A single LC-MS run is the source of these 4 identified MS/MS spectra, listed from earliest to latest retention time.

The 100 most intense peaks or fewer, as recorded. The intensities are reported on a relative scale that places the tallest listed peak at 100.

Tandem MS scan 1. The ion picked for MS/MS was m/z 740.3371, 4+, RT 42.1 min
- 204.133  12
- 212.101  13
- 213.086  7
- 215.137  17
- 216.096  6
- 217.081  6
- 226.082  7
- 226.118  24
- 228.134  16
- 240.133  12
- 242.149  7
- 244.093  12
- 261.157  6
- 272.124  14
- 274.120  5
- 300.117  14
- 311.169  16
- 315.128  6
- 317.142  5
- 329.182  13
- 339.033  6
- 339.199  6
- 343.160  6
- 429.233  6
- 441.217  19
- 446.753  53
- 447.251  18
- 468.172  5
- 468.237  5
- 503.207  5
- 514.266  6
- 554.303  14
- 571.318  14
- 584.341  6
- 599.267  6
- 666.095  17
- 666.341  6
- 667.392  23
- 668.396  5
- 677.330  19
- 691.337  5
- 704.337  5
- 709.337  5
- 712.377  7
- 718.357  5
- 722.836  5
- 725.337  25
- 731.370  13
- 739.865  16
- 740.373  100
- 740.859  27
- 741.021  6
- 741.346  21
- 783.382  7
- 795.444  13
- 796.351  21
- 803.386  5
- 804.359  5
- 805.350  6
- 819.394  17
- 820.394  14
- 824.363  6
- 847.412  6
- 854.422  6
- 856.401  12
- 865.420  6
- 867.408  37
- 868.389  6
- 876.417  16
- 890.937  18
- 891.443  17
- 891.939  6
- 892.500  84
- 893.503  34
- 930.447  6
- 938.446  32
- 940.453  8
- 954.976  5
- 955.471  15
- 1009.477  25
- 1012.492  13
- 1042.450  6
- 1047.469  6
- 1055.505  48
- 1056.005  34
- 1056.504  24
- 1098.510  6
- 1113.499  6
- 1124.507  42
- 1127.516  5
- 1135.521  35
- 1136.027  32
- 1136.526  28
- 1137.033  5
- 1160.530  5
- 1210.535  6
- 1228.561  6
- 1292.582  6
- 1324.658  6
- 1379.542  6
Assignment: TSENAWC[Carbamidomethyl]SNQSGC[Carbamidomethyl]RDEALPQLLHER (good)
Bond coverage: 11 of 24; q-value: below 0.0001
Labelled peaks:
| m/z | ion |
|---|---|
| 441.217 | y3 |
| 554.303 | y4 |
| 667.392 | y5 |
| 795.444 | y6 |
| 892.500 | y7 |
| 446.753 | y7²⁺ |
| 847.412 | y14²⁺ |
| 890.937 | y15²⁺ |
| 954.976 | y16²⁺ |
| 1055.505 | y18²⁺ |
| 1135.521 | y19²⁺ |
| 1228.561 | y20²⁺ |
| 503.207 | b5 |
| 300.117 | b3-H2O |
| 315.128 | internal ENA |
| 339.199 | internal LPQ |
| 447.251 | y7²⁺ isotope |
| 668.396 | y5 isotope |
| 891.443 | y15²⁺ isotope |
| 891.939 | y15²⁺ 2nd isotope |
| 893.503 | y7 isotope |
| 1056.005 | y18²⁺ isotope |
| 1056.504 | y18²⁺ 2nd isotope |
| 1136.027 | y19²⁺ isotope |
| 1136.526 | y19²⁺ 2nd isotope |
| 1137.033 | y19²⁺ 3rd isotope |

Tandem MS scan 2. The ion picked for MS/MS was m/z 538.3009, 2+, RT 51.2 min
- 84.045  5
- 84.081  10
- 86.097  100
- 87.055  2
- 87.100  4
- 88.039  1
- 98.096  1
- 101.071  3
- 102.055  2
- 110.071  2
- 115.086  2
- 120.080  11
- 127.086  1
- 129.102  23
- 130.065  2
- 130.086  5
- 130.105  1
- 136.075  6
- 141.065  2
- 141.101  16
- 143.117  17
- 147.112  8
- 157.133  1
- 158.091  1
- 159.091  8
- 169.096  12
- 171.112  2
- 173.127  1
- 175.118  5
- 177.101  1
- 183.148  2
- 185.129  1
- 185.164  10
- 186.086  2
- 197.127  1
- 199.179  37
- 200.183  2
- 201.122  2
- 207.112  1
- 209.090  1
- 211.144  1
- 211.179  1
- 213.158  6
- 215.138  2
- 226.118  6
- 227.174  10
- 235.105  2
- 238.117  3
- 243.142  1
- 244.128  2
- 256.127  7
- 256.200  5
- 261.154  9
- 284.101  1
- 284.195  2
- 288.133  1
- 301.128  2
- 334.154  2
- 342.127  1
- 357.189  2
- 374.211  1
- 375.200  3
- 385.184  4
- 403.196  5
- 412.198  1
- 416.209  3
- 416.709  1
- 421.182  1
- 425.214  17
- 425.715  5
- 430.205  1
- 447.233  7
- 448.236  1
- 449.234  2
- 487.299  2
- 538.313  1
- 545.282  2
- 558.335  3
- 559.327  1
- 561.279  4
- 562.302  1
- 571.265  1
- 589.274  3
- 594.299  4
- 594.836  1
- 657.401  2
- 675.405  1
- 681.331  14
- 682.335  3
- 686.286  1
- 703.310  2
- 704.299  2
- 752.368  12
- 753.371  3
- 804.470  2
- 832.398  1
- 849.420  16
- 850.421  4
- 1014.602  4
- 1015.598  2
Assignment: ILPASFWNK (firm)
Bond coverage: 7 of 8; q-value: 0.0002
Labelled peaks:
| m/z | ion |
|---|---|
| 147.112 | y1 |
| 261.154 | y2 |
| 447.233 | y3 |
| 594.299 | y4 |
| 681.331 | y5 |
| 752.368 | y6 |
| 849.420 | y7 |
| 425.214 | y7²⁺ |
| 227.174 | b2 |
| 129.102 | y1-H2O |
| 130.086 | y1-NH3 |
| 243.142 | y2-H2O |
| 244.128 | y2-NH3 |
| 430.205 | y3-NH3 |
| 832.398 | y7-NH3 |
| 416.209 | y7-H2O²⁺ |
| 199.179 | a2 |
| 141.101 | internal PA-CO |
| 169.096 | internal PA |
| 183.148 | internal LP-CO |
| 207.112 | internal SF-CO |
| 211.144 | internal LP |
| 235.105 | internal SF |
| 238.117 | internal PAS-H2O |
| 256.127 | internal PAS |
| 301.128 | internal WN |
| 334.154 | internal FW |
| 403.196 | internal PASF |
| 421.182 | internal SFW |
| 589.274 | internal PASFW |
| 84.081 | imm(K-NH3) |
| 86.097 | imm(L/I) |
| 87.055 | imm(N) |
| 120.080 | imm(F) |
| 159.091 | imm(W) |
| 87.100 | imm(L/I) isotope |
| 130.105 | y1-H2O isotope |
| 200.183 | a2 isotope |
| 416.709 | y7-H2O²⁺ isotope |
| 425.715 | y7²⁺ isotope |
| 448.236 | y3 isotope |
| 682.335 | y5 isotope |
| 753.371 | y6 isotope |
| 850.421 | y7 isotope |

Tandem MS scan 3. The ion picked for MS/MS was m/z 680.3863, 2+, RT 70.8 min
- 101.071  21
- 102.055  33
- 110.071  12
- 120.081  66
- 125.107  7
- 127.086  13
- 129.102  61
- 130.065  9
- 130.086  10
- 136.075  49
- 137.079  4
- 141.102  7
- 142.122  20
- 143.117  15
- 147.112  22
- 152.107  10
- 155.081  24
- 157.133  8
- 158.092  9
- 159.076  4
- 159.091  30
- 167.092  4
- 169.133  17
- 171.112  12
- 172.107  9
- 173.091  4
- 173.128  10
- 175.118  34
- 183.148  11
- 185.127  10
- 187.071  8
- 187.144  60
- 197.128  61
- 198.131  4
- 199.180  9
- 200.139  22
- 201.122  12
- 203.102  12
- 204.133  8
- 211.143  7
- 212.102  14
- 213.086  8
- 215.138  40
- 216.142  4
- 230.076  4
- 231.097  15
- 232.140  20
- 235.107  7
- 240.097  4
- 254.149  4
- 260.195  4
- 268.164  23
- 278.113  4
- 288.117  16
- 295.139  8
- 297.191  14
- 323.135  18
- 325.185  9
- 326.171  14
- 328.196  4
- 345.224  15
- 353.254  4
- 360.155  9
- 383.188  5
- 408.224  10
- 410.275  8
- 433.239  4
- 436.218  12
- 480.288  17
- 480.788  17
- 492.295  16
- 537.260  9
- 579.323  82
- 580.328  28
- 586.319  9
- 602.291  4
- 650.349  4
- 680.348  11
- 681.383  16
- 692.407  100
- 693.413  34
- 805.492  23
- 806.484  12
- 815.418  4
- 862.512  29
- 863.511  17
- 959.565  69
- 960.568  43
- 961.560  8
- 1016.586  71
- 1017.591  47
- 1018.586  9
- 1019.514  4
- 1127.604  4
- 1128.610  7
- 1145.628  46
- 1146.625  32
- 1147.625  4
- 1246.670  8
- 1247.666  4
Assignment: LTEGPGLLSFLGR (firm)
Bond coverage: 12 of 12; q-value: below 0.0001
Labelled peaks:
| m/z | ion |
|---|---|
| 175.118 | y1 |
| 232.140 | y2 |
| 345.224 | y3 |
| 492.295 | y4 |
| 579.323 | y5 |
| 692.407 | y6 |
| 805.492 | y7 |
| 862.512 | y8 |
| 959.565 | y9 |
| 480.288 | y9²⁺ |
| 1016.586 | y10 |
| 1145.628 | y11 |
| 1246.670 | y12 |
| 215.138 | b2 |
| 158.092 | y1-NH3 |
| 328.196 | y3-NH3 |
| 197.128 | b2-H2O |
| 326.171 | b3-H2O |
| 383.188 | b4-H2O |
| 537.260 | b6-H2O |
| 650.349 | b7-H2O |
| 187.144 | a2 |
| 127.086 | internal GP-CO |
| 143.117 | internal GL-CO |
| 155.081 | internal GP |
| 159.076 | internal EG-CO |
| 171.112 | internal GL |
| 173.128 | internal LS-CO |
| 187.071 | internal EG |
| 201.122 | internal LS |
| 203.102 | internal TE-CO |
| 212.102 | internal GPG |
| 213.086 | internal TE-H2O |
| 231.097 | internal TE |
| 235.107 | internal SF |
| 268.164 | internal PGL |
| 288.117 | internal TEG |
| 325.185 | internal GPGL |
| 102.055 | imm(E) |
| 120.081 | imm(F) |
| 198.131 | b2-H2O isotope |
| 216.142 | b2 isotope |
| 480.788 | y9²⁺ isotope |
| 580.328 | y5 isotope |
| 693.413 | y6 isotope |
| 863.511 | y8 isotope |
| 960.568 | y9 isotope |
| 1017.591 | y10 isotope |
| 1018.586 | y10 2nd isotope |
| 1146.625 | y11 isotope |
| 1147.625 | y11 2nd isotope |
| 1247.666 | y12 isotope |

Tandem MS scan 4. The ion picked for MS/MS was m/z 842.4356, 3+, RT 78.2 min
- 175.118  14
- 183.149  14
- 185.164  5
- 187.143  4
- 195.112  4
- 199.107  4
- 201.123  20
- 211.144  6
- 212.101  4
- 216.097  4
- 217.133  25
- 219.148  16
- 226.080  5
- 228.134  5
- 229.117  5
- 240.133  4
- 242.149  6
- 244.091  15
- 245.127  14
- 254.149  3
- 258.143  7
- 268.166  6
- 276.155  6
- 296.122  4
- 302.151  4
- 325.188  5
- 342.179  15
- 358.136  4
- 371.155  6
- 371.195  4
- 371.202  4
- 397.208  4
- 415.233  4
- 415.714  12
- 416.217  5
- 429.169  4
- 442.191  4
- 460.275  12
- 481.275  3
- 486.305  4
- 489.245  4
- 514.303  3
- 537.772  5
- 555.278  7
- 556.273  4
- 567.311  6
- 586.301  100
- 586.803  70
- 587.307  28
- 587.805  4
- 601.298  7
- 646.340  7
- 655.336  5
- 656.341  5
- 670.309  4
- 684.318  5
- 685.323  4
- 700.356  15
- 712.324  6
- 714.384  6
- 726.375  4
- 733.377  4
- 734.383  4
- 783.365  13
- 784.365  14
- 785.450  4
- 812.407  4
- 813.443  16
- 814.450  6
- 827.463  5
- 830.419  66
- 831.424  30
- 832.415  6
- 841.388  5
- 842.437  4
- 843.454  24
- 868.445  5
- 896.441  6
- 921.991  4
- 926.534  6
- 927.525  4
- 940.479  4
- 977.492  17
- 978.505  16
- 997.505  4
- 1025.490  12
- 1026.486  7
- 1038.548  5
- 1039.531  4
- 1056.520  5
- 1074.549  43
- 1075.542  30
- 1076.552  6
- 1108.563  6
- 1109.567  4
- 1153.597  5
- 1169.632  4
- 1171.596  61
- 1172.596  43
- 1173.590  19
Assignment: VFGPLGEIINENAPPFPSGEALEK (firm)
Bond coverage: 13 of 23; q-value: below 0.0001
Labelled peaks:
| m/z | ion |
|---|---|
| 276.155 | y2 |
| 460.275 | y4 |
| 646.340 | y6 |
| 733.377 | y7 |
| 830.419 | y8 |
| 415.714 | y8²⁺ |
| 977.492 | y9 |
| 489.245 | y9²⁺ |
| 1074.549 | y10 |
| 537.772 | y10²⁺ |
| 1171.596 | y11 |
| 586.301 | y11²⁺ |
| 514.303 | b5 |
| 700.356 | b7 |
| 813.443 | b8 |
| 926.534 | b9 |
| 1169.632 | b11 |
| 258.143 | y2-H2O |
| 812.407 | y8-H2O |
| 1056.520 | y10-H2O |
| 1153.597 | y11-H2O |
| 997.505 | y19-H2O²⁺ |
| 219.148 | a2 |
| 486.305 | a5 |
| 785.450 | a8 |
| 842.437 | parent³⁺ |
| 183.149 | internal PL-CO |
| 195.112 | internal PP |
| 211.144 | internal PL |
| 216.097 | internal NE-CO |
| 217.133 | internal PF-CO |
| 226.080 | internal NE-H2O |
| 228.134 | internal IN |
| 244.091 | internal NE |
| 245.127 | internal PF |
| 268.166 | internal GPL |
| 302.151 | internal FGP |
| 325.188 | internal GPLG |
| 342.179 | internal PPF |
| 358.136 | internal NEN |
| 371.155 | internal PSGE |
| 397.208 | internal PLGE |
| 415.233 | internal FGPL |
| 429.169 | internal NENA |
| 442.191 | internal PSGEA |
| 555.278 | internal PSGEAL |
| 416.217 | y8²⁺ isotope |
| 586.803 | y11²⁺ isotope |
| 587.307 | y11²⁺ 2nd isotope |
| 587.805 | y11²⁺ 3rd isotope |
| 734.383 | y7 isotope |
| 814.450 | b8 isotope |
| 831.424 | y8 isotope |
| 1075.542 | y10 isotope |
| 1076.552 | y10 2nd isotope |
| 1172.596 | y11 isotope |
| 1173.590 | y11 2nd isotope |

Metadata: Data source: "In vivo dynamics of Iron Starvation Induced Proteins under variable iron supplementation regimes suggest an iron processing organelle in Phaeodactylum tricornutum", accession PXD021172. Source species: Phaeodactylum tricornutum. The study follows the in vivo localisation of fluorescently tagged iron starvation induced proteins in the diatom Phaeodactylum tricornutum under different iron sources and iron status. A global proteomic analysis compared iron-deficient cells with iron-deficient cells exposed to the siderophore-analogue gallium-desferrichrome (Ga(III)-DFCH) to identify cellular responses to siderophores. Experimental condition: material: cells. Protein digestion was performed with trypsin. The spectra were recorded on Q Exactive Plus.